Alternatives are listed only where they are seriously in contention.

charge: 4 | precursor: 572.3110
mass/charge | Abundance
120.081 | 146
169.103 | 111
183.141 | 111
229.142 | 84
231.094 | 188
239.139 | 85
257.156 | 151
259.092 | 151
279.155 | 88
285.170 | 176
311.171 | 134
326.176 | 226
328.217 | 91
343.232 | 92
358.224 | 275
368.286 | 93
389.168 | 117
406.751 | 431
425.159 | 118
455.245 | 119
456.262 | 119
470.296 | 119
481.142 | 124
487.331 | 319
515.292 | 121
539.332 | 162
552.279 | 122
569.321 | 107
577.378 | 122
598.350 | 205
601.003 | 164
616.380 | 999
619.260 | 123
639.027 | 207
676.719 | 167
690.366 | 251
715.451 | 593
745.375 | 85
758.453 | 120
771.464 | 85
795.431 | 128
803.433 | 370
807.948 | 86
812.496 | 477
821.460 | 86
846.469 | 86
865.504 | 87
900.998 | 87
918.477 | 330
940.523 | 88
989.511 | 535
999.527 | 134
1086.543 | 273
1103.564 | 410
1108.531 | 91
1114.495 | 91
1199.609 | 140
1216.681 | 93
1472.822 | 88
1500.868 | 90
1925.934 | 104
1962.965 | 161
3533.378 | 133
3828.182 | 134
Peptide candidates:
#1 EELNADLFRGTLDPVEKALR: probable
Modified residues: none
Molecular formula: C100H164N28O33
Share of listed intensity explained: 43%
Order not fixed by the main ion series: L7-D13, K17-R20
Annotation: y(5) at 616.380, y(6) at 715.451, y(7) at 812.496, y(7)++ at 406.751, y(4) at 487.331, y(6)++ at 358.224, int. LDP at 326.176, y(17)+++ at 639.027, y(5)-H2O at 598.350, a(2) at 231.094, y(18)+++ at 676.719, y(16)+++ at 601.003, b(2) at 259.092, imm. F at 120.081, y(4)-NH3 at 470.296, y(8)-H2O++ at 455.245, y(16)++ at 900.998, y(15)++ at 865.504, y(14)++ at 807.948

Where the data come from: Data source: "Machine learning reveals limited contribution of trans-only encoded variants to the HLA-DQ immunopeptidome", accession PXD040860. Organism: Homo sapiens. Sample details: run type: fraction series; strain: IHW09063; material: HLA-homozygous B lymphoblastoid cells; medium: RPMI with 15% fetal bovine serum and sodium pyruvate; extract: HLA-DQ-bound peptides (SPVL3 antibody affinity eluate); fraction: RP-HPLC fraction 24. Protease digestion: not performed. Acquisition instrument: TripleTOF 5600.